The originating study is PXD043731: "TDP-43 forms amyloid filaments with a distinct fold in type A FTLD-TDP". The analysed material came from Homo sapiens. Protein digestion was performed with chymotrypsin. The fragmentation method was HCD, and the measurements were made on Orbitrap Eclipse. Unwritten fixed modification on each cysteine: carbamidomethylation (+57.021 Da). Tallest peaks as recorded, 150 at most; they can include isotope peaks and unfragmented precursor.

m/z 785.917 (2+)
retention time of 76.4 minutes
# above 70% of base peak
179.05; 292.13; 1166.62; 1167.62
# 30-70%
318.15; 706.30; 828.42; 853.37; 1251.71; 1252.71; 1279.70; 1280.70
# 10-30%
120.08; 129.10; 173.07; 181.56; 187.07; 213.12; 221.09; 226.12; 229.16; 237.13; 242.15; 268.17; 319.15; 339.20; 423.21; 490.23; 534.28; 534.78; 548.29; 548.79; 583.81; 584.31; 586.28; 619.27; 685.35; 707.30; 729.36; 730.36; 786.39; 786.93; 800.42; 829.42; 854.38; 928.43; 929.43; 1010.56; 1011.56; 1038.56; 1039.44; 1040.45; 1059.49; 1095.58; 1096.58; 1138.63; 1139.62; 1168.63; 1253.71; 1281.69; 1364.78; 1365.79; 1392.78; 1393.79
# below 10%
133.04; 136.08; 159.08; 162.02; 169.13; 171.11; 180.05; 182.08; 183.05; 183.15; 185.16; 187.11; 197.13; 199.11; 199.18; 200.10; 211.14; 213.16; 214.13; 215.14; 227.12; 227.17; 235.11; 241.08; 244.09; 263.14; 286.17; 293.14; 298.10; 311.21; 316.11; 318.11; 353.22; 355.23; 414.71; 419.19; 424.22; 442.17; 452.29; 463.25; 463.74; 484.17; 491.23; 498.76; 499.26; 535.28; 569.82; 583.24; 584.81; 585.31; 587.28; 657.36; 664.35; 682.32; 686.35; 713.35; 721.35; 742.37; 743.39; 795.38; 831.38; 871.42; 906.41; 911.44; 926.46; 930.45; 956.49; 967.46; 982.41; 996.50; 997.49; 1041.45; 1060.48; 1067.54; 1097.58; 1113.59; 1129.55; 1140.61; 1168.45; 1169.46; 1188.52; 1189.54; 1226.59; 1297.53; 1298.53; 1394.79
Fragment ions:
179.05: y1 +C
292.13: y2 +I
171.11: b2 +VA
729.36: b7
828.42: b8 +V
414.71: b8(2+)
1038.56: b10 +PI
1095.58: b11 +G
548.29: b11(2+)
1166.62: b12 +A
583.81: b12(2+)
1279.70: b13 +I
1392.78: b14 +I
800.42: a8
1010.56: a10
1138.63: a12
1251.71: a13
1364.78: a14
242.15: internal-IGA
268.17: internal-PIG
339.20: internal-PIGA
355.23: internal-IGAI
452.29: internal-PIGAI
133.04: imm. C(cam)
180.05: y1+i
293.14: y2+i
548.79: b11(2+)+i
584.31: b12(2+)+i
584.81: b12(2+)+2i
585.31: b12(2+)+3i
730.36: b7+i
829.42: b8+i
1011.56: a10+i
1096.58: b11+i
1097.58: b11+2i
1139.62: a12+i
1167.62: b12+i
1168.63: b12+2i
1252.71: a13+i
1253.71: a13+2i
1280.70: b13+i
1281.69: b13+2i
1365.79: a14+i
Proposed sequence: VAEGTRDVPIGAIIC
Certainty: 99%
Modifications: only the fixed ones | Monoisotopic mass: 1569.8185 Da | Explained intensity: 48% | Bond coverage: 8 of 14 | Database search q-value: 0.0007 | Protein: Dihydrolipoyllysine-residue acetyltransferase component of pyruvate dehydrogenase complex, mitochondrial (DLAT, P10515) | Measured neutral mass: 1569.819 Da | Termini: one end was not made by the enzyme | Stretches of unproven order: V1-A2, E3-D7, P9-I10